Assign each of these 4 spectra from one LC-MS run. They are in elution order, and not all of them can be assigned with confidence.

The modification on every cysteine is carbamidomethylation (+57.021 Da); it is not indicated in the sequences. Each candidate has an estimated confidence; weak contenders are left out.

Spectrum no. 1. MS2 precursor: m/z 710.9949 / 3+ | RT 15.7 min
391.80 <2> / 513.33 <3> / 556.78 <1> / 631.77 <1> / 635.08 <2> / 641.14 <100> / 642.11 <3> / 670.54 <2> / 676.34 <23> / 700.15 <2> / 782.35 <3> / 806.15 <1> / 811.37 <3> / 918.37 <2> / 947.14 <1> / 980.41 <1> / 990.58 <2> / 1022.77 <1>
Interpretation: no confident match
Observed mass: 2129.963 Da

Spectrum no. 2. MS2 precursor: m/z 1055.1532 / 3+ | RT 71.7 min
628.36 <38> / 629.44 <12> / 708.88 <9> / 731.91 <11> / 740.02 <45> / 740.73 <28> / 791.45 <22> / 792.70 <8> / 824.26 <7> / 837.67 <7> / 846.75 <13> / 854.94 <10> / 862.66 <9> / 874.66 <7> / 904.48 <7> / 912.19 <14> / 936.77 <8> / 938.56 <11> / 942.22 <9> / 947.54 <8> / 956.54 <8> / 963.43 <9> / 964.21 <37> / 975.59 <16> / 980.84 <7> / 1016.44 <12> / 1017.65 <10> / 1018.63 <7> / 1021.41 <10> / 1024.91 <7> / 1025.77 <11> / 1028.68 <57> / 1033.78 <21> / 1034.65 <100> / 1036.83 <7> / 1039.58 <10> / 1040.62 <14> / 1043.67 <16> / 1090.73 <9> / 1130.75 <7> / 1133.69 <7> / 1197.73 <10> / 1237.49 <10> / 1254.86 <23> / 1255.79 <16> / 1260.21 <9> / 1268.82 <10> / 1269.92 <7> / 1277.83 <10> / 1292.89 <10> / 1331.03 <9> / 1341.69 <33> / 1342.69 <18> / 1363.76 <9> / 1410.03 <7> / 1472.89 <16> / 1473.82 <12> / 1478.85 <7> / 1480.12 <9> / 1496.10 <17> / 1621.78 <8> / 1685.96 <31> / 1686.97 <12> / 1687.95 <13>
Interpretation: CDIDIRKDLYAN(+0.98)NVMSGGTTM(+15.99)YPGIADR [85%]; CDIDIRKDLYANN(+0.98)VMSGGTTM(+15.99)YPGIADR [10%]
Too few site-determining ions to place the modification firmly.
Monoisotopic mass: 3162.4420 Da; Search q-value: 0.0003; Protein's organism: Mus musculus; Observed mass: 3162.438 Da
Peak identities (best match):
mz,ion
628.36,y6+
791.45,y7+ +Y
938.56,y8+ +M(+15.99)
1039.58,y9+ +T
1197.73,y11+ +GT
1254.86,y12+ +G
1341.69,y13+ +S
1472.89,y14+ +M
1685.96,y16+ +NV
936.77,y18++ +AN(+0.98)
1331.03,y24++
1016.44,b8+
1292.89,b10+ +LY
1363.76,b11+ +A
1478.85,b12+ +N(+0.98)
740.02,b12++
846.75,b14++ +NV
912.19,b15++ +M
1268.82,b22++
837.67,b14-H2O++
629.44,y6+ 13C
1255.79,y12+ 13C
1342.69,y13+ 13C
1473.82,y14+ 13C
1686.97,y16+ 13C

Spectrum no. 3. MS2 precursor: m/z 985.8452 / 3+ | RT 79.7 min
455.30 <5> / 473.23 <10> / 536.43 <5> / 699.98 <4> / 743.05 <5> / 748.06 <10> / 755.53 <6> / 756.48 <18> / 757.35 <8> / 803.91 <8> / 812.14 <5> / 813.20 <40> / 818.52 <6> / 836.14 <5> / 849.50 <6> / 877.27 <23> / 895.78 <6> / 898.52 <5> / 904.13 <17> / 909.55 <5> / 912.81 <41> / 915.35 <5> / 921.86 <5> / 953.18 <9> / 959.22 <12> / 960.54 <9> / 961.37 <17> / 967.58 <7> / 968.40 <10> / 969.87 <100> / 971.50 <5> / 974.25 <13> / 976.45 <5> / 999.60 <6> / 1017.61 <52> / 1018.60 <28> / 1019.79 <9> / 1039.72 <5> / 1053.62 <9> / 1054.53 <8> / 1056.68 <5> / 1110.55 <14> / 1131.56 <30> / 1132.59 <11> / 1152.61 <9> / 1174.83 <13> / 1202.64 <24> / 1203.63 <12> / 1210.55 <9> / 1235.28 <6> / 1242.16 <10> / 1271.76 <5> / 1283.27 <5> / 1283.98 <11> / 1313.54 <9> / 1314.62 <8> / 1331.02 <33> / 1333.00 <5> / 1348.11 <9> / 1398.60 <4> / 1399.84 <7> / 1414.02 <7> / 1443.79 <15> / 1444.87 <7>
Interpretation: KDQTPGKGTLEDQIIQ(+0.98)ANPALEAFGNAK [35%]; KDQTPGKGTLEDQ(+0.98)IIQANPALEAFGNAK [25%]; KDQTPGKGTLEDQIIQAN(+0.98)PALEAFGNAK [10%]; KDQTPGKGTLEDQIIQANPALEAFGNAK picked at isotope +1 [5%]; other [25%]
Observed mass: 2954.514 Da
Peak identities (best match):
mz,ion
536.43,y5+
849.50,y8+ +LEA
1017.61,y10+ +PA
1131.56,y11+ +N
1202.64,y12+ +A
1242.16,y24++
473.23,b4+
755.53,b7+ +PGK
1398.60,b13+
699.98,b13++
756.48,b14++ +I
813.20,b15++ +I
877.27,b16++ +Q(+0.98)
912.81,b17++ +A
969.87,b18++ +N
1110.55,b21++ +PAL
1210.55,b23++ +EA
999.60,y10-H2O+
455.30,b4-H2O+
803.91,b15-H2O++
904.13,b17-H2O++
1132.59,y11+ 13C
1203.63,y12+ 13C

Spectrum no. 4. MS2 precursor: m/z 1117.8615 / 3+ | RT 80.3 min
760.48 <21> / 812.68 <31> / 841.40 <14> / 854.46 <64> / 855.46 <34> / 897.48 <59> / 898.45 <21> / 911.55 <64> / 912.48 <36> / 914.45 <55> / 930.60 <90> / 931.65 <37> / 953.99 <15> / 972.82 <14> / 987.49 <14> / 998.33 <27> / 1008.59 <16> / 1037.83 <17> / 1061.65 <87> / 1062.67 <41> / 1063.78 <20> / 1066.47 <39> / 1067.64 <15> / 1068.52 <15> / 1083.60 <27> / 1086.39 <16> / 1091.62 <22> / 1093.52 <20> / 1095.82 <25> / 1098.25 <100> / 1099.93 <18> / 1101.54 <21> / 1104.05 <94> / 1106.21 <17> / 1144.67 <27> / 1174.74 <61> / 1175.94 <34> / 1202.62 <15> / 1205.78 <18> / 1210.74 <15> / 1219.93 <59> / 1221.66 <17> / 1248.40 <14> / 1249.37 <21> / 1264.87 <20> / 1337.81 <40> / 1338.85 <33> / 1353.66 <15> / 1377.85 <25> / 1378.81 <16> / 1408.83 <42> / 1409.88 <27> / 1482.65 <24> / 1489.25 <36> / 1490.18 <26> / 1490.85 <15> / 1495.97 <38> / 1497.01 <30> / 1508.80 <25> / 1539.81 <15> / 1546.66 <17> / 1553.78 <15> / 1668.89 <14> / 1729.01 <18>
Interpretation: not identified
Observed mass: 3350.563 Da

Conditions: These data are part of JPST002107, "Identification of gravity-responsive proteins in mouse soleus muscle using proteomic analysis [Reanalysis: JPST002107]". The sample analysed here came from Mus musculus. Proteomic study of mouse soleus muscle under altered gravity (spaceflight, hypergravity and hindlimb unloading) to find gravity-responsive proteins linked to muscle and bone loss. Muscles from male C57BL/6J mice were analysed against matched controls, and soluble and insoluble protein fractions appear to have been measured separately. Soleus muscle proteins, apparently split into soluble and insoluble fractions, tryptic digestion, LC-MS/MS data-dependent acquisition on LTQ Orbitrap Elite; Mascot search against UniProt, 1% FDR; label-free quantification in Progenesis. The enzyme used for digestion was trypsin. Instrument: LTQ Orbitrap Elite (fragmentation by CID). Fragments were measured at unit resolution, so match them within 0.5 m/z.